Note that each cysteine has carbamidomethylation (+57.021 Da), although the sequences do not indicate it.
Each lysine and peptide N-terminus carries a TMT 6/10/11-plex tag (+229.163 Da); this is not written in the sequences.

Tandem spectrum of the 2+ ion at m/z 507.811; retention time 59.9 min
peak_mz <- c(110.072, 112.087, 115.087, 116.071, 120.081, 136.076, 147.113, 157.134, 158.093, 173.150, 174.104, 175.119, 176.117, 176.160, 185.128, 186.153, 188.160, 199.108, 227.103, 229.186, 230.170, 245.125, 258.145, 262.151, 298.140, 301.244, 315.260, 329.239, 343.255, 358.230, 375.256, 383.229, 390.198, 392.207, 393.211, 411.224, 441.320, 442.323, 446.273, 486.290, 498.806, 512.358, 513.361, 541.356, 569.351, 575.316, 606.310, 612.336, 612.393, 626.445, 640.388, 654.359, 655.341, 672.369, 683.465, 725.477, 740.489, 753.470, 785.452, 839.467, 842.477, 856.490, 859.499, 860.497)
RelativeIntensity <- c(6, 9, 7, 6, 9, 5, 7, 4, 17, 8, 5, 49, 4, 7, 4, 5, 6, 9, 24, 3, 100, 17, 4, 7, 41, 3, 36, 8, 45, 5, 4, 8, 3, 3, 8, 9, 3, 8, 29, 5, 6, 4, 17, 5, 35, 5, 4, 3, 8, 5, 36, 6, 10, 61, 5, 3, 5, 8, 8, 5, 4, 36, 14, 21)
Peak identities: 175.119 y1 | 262.151 y2 | 446.273 y4 | 575.316 y5 | 672.369 y6 | 343.255 b1 | 569.351 b3 | 640.388 b4 | 753.470 b5 | 158.093 y1-NH3 | 245.125 y2-NH3 | 654.359 y6-H2O | 655.341 y6-NH3 | 315.260 a1 | 541.356 a3 | 612.393 a4 | 725.477 a5 | 498.806 precursor-H2O(2+) | 157.134 AL-CO internal | 185.128 AL internal | 199.108 PE-CO internal | 227.103 PE internal | 298.140 PEA internal | 411.224 PEAL internal | 112.087 imm R-NH3 | 230.170 tag ion
Leading candidate: LPEALSR, 0.99
PTMs: only the fixed ones
Formula: C42[13C]4H80N11[15N]O13
Share of listed intensity explained: 68%
Cleavages seen: 6 of 6
Protein's organism: Drosophila melanogaster
Observed mass: 1013.607 Da
Order taken from the database: none

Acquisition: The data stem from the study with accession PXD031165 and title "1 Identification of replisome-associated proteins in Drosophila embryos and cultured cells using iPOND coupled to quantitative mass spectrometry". Derived from Drosophila melanogaster. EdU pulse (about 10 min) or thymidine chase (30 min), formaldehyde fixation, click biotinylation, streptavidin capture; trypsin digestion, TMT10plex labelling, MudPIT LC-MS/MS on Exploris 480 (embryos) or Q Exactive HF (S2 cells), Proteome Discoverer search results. Experimental condition: extract: iPOND streptavidin pull-down of EdU-labelled nascent chromatin; multiplexed conditions: EdU pulse and thymidine chase replicates. Proteins were proteolysed with trypsin. Fragmentation method: HCD.